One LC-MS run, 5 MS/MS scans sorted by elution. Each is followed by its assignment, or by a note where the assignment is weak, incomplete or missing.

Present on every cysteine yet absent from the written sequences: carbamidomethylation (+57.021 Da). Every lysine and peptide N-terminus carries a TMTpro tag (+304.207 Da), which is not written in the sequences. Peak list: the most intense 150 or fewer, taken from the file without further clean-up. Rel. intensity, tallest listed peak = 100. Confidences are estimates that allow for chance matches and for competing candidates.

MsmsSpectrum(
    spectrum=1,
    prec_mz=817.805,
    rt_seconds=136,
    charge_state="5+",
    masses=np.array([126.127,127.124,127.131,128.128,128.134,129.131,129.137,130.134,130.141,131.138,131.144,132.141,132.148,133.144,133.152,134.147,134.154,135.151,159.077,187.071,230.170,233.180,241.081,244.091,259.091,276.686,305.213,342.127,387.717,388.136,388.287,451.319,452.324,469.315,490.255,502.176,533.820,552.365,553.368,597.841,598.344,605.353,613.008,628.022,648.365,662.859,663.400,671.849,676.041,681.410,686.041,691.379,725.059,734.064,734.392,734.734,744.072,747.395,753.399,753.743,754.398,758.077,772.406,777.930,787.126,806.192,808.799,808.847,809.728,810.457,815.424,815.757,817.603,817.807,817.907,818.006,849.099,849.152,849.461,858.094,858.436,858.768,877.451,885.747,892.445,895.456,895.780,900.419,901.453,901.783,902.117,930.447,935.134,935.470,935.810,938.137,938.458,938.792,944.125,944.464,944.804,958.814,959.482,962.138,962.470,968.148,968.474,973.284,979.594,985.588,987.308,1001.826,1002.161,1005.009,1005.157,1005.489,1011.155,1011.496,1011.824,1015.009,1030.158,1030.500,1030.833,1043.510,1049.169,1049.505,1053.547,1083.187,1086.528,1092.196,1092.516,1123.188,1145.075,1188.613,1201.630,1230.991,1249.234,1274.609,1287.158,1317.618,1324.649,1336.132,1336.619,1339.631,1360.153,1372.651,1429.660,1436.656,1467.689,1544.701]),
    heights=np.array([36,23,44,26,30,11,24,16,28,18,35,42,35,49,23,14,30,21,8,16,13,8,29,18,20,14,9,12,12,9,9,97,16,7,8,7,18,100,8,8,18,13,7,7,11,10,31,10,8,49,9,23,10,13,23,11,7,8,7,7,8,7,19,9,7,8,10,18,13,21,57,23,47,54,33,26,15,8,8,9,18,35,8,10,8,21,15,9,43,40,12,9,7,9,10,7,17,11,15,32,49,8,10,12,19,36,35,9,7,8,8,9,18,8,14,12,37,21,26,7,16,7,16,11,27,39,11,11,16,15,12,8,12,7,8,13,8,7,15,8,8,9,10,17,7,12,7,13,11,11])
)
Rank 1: EAKEEEGKEEEGGEEEEAEGGEEETK picked at isotope +1 (confident)
Matched intensity: 69%
Ions assigned: 552.365: y2; 451.319: y1; 815.424: b14^3; 817.807: p^5 13C; 944.804: b17^3 13C; 681.410: y3; 133.144: tag reporter; 817.603: p^5; 127.131: tag reporter; 901.453: b16^3; 132.141: tag reporter; 901.783: b16^3 13C; 1049.505: b21^3 13C; 1011.155: b19^3; 968.148: b18^3; 126.127: tag reporter; 132.148: tag reporter; 968.474: b18^3 13C; 858.768: b15^3 13C; 131.144: tag reporter; 944.464: b17^3; 663.400: y3-H2O; 128.134: tag reporter; 134.154: tag reporter; 241.081: internal EE-H2O; 130.141: tag reporter; 1049.169: b21^3; 818.006: p^5 13C2; 1011.824: b19^3 13C2; 128.128: tag reporter; 129.137: tag reporter; 133.152: tag reporter; 815.757: b14^3 13C; 734.392: b11^3; 691.379: b7^2; 127.124: tag reporter; 135.151: tag reporter; 810.457: y4; 1011.496: b19^3 13C; 259.091: internal EE; 772.406: b13^3; 598.344: b5^2; 244.091: internal EGG; 131.138: tag reporter; 858.436: b15^3; 533.820: b4^2; 187.071: internal EG; 1030.833: b20^3 13C2; 130.134: tag reporter; 452.324: y1 13C; 1030.158: b20^3; 1092.196: b22^3; 1287.158: b15^2; 276.686: y2^2; 134.147: tag reporter; 1436.656: y21-NH3^2; 605.353: b8^3; 902.117: b16^3 13C2; 1053.547: y7; 129.131: tag reporter; 648.365: b9^3; 662.859: b6^2; 388.136: internal EEE; 305.213: whole tag; 553.368: y2 13C; 159.077: internal EG-CO; 490.255: y6-NH3^2; 753.399: b12^3; 1030.500: b20^3 13C

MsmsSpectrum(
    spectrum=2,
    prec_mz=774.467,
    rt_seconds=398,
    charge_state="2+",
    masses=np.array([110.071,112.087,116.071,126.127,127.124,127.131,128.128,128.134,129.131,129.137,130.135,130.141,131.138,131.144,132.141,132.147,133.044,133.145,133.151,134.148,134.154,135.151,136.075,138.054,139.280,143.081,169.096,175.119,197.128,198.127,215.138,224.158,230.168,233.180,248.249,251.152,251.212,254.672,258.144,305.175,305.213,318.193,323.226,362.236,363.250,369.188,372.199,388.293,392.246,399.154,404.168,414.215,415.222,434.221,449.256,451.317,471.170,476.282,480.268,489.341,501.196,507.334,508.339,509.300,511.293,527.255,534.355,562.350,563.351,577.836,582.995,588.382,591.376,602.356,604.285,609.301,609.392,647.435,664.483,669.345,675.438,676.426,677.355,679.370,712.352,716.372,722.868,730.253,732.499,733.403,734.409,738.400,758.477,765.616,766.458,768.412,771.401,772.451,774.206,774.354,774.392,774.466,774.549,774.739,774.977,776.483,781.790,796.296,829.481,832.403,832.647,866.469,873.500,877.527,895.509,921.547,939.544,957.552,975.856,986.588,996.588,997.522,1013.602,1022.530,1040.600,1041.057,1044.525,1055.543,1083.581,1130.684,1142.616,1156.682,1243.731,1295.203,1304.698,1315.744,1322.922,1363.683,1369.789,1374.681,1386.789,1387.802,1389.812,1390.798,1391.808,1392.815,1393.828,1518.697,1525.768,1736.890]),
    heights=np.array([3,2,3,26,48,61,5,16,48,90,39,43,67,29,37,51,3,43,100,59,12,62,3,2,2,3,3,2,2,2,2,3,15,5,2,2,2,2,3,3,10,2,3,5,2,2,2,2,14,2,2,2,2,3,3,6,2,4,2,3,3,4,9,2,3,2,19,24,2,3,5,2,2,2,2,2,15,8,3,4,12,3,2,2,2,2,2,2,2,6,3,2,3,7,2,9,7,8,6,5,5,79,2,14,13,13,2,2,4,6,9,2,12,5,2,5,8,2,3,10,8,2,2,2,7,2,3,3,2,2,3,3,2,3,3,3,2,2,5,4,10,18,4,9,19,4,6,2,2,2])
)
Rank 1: SGLLTYTGK (confident)
Matched intensity: 73%
Ions assigned: 133.151: tag reporter; 129.137: tag reporter; 774.466: p^2; 131.138: tag reporter; 135.151: tag reporter; 127.131: tag reporter; 134.148: tag reporter; 132.147: tag reporter; 127.124: tag reporter; 129.131: tag reporter; 130.141: tag reporter; 133.145: tag reporter; 130.135: tag reporter; 132.141: tag reporter; 131.144: tag reporter; 126.127: tag reporter; 562.350: b3; 534.355: a3; 128.134: tag reporter; 609.392: y3; 392.246: b1; 776.483: b5; 873.500: y5; 134.154: tag reporter; 675.438: b4; 305.213: whole tag; 986.588: y6; 508.339: y2; 772.451: y4; 939.544: b6; 647.435: a4; 1040.600: b7; 451.317: y1; 921.547: b6-H2O; 128.128: tag reporter; 758.477: b5-H2O; 1156.682: y8; 136.075: immonium Y; 563.351: b3 13C; 591.376: y3-H2O

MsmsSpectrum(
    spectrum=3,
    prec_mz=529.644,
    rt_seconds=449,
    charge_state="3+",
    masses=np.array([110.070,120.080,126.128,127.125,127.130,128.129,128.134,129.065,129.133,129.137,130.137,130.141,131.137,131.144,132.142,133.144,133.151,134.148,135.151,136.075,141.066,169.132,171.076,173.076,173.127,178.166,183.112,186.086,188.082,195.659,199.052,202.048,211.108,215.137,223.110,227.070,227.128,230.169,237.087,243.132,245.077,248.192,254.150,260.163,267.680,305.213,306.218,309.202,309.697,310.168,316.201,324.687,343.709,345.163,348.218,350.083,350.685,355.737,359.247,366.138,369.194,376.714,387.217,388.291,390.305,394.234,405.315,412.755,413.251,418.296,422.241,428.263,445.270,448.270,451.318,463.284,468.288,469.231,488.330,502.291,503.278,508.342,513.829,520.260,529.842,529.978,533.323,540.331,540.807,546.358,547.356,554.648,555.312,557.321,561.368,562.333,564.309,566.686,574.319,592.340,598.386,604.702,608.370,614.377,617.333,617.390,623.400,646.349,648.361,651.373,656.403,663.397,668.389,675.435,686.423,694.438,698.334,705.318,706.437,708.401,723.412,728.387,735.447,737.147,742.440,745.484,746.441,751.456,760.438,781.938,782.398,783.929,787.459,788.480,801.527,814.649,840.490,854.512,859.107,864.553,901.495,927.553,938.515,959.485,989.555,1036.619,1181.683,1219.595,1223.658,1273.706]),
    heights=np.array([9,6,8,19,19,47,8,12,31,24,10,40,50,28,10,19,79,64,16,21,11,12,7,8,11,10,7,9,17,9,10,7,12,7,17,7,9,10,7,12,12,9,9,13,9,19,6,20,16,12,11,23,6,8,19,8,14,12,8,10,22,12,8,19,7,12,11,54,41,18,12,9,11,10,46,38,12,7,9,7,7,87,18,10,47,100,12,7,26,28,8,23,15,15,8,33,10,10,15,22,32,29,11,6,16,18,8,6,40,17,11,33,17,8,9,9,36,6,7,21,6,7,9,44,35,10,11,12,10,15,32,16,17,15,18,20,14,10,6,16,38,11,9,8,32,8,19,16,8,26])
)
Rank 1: IQAST(-18.01)MAFK (doubtful) or IQAS(-18.01)TMAFK (doubtful)
Ions assigned, taking the likeliest candidate: 133.151: tag reporter; 134.148: tag reporter; 131.137: tag reporter; 128.129: tag reporter; 451.318: y1; 130.141: tag reporter; 598.386: y2; 129.133: tag reporter; 131.144: tag reporter; 546.358: b2; 129.137: tag reporter; 127.130: tag reporter; 305.213: whole tag; 127.125: tag reporter; 133.144: tag reporter; 418.296: b1; 617.390: b3; 787.459: b5; 135.151: tag reporter; 132.142: tag reporter; 130.137: tag reporter; 128.134: tag reporter; 126.128: tag reporter; 547.356: b2 13C; 390.305: a1; 306.218: whole tag 13C; 120.080: immonium F

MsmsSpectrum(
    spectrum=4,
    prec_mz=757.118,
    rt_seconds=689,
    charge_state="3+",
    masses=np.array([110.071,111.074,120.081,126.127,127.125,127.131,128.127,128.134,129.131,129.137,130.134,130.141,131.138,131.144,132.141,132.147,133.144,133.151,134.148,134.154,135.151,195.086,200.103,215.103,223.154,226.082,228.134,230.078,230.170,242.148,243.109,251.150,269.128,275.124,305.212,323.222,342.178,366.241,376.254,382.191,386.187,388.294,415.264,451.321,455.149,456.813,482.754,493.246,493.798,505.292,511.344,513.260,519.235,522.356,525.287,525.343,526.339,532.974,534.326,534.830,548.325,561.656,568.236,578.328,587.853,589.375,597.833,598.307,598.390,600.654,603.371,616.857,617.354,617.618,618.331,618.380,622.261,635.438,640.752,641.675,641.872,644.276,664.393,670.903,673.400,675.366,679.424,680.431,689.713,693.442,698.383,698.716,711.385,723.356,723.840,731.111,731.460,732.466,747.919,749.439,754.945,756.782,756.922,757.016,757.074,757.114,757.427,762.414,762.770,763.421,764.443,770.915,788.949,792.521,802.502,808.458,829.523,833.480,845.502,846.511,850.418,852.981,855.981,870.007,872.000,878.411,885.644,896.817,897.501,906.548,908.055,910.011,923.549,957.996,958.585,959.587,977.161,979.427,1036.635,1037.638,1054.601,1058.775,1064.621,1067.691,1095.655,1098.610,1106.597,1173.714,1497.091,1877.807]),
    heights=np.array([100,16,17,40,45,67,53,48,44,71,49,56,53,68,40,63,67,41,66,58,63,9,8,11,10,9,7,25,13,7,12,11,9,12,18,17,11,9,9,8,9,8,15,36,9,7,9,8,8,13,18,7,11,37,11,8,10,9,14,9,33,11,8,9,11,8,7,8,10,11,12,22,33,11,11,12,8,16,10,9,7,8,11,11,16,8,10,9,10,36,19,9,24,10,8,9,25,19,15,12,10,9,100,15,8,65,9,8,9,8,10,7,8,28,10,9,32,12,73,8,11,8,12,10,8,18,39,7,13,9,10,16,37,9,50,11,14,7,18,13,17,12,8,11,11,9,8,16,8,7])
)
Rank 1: AELINIHHLMVELK picked at isotope +1 (confident)
Matched intensity: 56%
Ions assigned: 110.071: immonium H; 845.502: b5; 129.137: tag reporter; 131.144: tag reporter; 127.131: tag reporter; 133.144: tag reporter; 134.148: tag reporter; 132.147: tag reporter; 135.151: tag reporter; 134.154: tag reporter; 130.141: tag reporter; 128.127: tag reporter; 131.138: tag reporter; 958.585: b6; 130.134: tag reporter; 128.134: tag reporter; 127.125: tag reporter; 129.131: tag reporter; 133.151: tag reporter; 132.141: tag reporter; 126.127: tag reporter; 923.549: y5; 451.321: y1; 693.442: y3; 617.354: b8^2 13C; 548.325: b7^2; 792.521: y4; 731.460: b4; 616.857: b8^2; 732.466: b4 13C; 1036.635: y6; 305.212: whole tag; 673.400: b9^2; 111.074: immonium H 13C; 1173.714: y7; 505.292: b2; 1037.638: y6 13C; 618.380: b3; 664.393: b9-H2O^2; 959.587: b6 13C; 1095.655: b7; 376.254: b1; 756.782: p^3; 852.981: b12^2; 382.191: internal HLM; 846.511: b5 13C

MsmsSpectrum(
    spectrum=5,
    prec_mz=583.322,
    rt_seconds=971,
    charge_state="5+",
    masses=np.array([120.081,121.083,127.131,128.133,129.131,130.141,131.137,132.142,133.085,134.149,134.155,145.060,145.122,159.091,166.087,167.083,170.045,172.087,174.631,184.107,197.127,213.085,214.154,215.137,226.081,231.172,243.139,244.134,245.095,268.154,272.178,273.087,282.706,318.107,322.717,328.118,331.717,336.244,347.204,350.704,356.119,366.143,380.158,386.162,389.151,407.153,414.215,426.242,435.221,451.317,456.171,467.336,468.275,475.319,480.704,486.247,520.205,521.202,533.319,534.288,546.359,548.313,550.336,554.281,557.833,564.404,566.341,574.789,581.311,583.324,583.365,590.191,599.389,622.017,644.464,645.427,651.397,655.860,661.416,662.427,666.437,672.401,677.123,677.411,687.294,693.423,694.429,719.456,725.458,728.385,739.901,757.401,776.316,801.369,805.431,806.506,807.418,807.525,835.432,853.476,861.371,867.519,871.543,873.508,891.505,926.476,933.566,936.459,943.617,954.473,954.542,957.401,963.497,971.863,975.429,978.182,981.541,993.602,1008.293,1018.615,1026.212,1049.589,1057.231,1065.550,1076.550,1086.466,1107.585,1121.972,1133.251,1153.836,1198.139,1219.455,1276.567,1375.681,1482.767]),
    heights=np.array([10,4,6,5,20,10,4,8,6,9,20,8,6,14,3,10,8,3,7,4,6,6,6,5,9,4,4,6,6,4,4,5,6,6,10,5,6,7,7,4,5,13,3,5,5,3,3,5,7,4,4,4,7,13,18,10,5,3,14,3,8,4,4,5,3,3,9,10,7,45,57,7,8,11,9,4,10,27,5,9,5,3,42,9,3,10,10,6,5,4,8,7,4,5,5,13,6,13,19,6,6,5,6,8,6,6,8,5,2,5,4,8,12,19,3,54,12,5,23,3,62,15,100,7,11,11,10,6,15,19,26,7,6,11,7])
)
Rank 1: GLAFIQDPDGYWIEILNPNK picked at isotope +1 (leaning)
Ions assigned: 134.155: tag reporter; 129.131: tag reporter; 1049.589: b7; 159.091: immonium W; 806.506: b5; 475.319: b2; 694.429: b4 13C; 130.141: tag reporter; 693.423: b4; 120.081: immonium F; 566.341: y7^2; 134.149: tag reporter; 662.427: y3; 546.359: b3; 132.142: tag reporter; 127.131: tag reporter; 331.717: y3^2; 128.133: tag reporter; 451.317: y1; 131.137: tag reporter; 557.833: y7-NH3^2

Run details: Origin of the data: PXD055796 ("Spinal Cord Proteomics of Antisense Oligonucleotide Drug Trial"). The material is from Homo sapiens. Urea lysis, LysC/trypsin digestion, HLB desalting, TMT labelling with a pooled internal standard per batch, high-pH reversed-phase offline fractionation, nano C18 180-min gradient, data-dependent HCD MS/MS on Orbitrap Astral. Conditions of this sample: run type: fraction series; material: spinal cord tissue; extract: high-pH reversed-phase peptide fraction; fraction: 23. Enzymatic digestion was performed using trypsin. Measured on Orbitrap Astral (HCD).